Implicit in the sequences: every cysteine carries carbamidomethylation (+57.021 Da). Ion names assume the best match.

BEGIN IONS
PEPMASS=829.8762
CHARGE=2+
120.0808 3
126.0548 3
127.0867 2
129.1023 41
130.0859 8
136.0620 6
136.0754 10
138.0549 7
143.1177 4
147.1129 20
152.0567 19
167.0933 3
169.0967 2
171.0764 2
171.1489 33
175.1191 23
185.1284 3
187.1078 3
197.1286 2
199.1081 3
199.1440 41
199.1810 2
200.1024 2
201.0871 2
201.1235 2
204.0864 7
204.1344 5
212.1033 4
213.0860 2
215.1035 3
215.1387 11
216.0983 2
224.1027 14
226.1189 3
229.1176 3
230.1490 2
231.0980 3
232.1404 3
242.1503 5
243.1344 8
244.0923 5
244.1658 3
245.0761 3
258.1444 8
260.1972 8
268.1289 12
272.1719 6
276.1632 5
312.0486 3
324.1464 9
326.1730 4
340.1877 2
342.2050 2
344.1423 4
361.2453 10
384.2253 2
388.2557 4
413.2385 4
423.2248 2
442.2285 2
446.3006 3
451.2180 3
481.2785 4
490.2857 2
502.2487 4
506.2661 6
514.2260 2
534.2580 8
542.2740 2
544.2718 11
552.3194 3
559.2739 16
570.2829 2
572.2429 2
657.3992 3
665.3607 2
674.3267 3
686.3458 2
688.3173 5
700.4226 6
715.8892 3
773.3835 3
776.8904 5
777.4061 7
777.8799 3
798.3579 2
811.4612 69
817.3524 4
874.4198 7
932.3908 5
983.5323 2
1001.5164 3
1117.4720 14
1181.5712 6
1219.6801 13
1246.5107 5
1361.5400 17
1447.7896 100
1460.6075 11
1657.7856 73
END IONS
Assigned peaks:
147.1129	y1 +K
502.2487	y4 +PEE
559.2739	y5 +G
688.3173	y6 +E
817.3524	y7 +Q[Deamidated]
932.3908	y8 +D
1117.4720	y10 +GQ
1246.5107	y11 +E
1361.5400	y12 +D
1460.6075	y13 +V
199.1440	b2 +VV
413.2385	b4 +VD
542.2740	b5 +E
129.1023	y1-H2O
130.0859	y1-NH3
258.1444	y2-H2O
171.1489	a2
Candidates, best first:
* VVVDEGQDQ[Deamidated]EGPEEK, probability 98%
Mods: deamidation on Q9; Mass error: +3.6 ppm; Bonds covered: 10 of 14; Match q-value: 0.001; Organism: Mus musculus

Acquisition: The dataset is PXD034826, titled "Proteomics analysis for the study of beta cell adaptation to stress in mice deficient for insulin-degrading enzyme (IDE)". The sample originates from Mus musculus. Recorded for this sample: strain: NOD; material: pancreatic islets. enzyme=trypsin. Which instrument? timsTOF. Processing: isotope clusters collapsed and converted to charge 1; other peaks left as measured.